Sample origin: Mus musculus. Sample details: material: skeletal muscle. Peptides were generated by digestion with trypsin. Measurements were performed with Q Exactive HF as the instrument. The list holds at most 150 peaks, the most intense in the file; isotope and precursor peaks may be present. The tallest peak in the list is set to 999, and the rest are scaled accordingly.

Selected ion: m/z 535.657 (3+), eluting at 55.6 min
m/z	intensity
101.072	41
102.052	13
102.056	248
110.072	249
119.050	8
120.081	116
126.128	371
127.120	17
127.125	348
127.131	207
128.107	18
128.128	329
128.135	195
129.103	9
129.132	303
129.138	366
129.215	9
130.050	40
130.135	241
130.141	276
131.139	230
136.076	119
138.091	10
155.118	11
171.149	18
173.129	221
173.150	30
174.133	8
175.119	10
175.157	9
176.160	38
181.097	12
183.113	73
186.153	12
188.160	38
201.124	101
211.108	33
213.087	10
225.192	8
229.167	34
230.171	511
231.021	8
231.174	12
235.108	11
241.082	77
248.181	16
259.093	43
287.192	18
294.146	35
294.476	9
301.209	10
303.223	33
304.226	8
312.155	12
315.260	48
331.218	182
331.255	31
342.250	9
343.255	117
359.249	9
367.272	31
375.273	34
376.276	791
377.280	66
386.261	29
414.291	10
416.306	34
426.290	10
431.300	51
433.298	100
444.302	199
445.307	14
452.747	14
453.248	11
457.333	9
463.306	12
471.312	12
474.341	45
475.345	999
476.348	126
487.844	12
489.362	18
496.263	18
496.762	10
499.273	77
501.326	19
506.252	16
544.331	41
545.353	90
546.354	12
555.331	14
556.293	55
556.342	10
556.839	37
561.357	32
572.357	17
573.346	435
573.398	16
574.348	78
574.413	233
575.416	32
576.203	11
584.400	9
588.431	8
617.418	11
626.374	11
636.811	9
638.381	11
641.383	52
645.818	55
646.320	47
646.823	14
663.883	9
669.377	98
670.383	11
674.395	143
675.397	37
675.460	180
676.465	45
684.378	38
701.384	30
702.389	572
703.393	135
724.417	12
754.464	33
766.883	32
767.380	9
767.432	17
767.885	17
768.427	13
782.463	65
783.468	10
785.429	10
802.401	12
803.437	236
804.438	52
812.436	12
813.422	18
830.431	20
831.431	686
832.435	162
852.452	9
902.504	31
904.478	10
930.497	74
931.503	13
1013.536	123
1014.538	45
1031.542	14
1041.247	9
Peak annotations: 102.06 E immonium, 126.13 reporter, 127.12 reporter, 127.13 reporter, 127.13 reporter, 128.13 reporter, 128.14 reporter, 129.13 reporter, 129.14 reporter, 130.14 reporter, 130.14 reporter, 131.14 reporter, 173.13 internal VT-CO, 174.13 internal VT-CO 13C, 183.11 internal VT-H2O, 201.12 internal VT, 230.17 whole tag, 231.17 whole tag 13C, 241.08 internal EE-H2O, 259.09 internal EE, 303.22 a1, 304.23 a1 13C, 331.22 b1, 359.25 y1-NH3, 376.28 y1, 377.28 y1 13C, 416.31 a2, 426.29 b2-H2O, 444.30 b2, 445.31 b2 13C, 457.33 y2-H2O, 475.35 y2, 476.35 y2 13C, 545.35 a3, 546.35 a3 13C, 555.33 b3-H2O, 573.35 b3, 574.35 b3 13C, 574.41 y3, 575.42 y3 13C, 674.40 a4, 675.40 a4 13C, 675.46 y4, 676.47 y4 13C, 684.38 b4-H2O, 702.39 b4, 703.39 b4 13C, 803.44 a5, 804.44 a5 13C, 813.42 b5-H2O, 831.43 b5, 832.44 b5 13C, 902.50 a6, 930.50 b6, 931.50 b6 13C, 1013.54 b7-H2O, 1014.54 b7-H2O 13C, 1031.54 b7
Proposed peptide: (tmt)-TLEEEVTVVK(tmt) [firm]
Elemental formula: C66[13C]8H127N13[15N]2O23
Theoretical neutral mass: 1603.9438 Da
Backbone bonds with an ion: 9 of 9
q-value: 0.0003
Taxon: Mus musculus
Precursor neutral mass: 1603.949 Da
Residues the ladder does not order: none
Looks chimeric with: (tmt)-AISHEHSPSDLEAHFVPLVK(tmt) (5+, m/z 535.10): 414.29 b2, 501.33 b3, 588.43 y3, 638.38 b4, 904.48 b6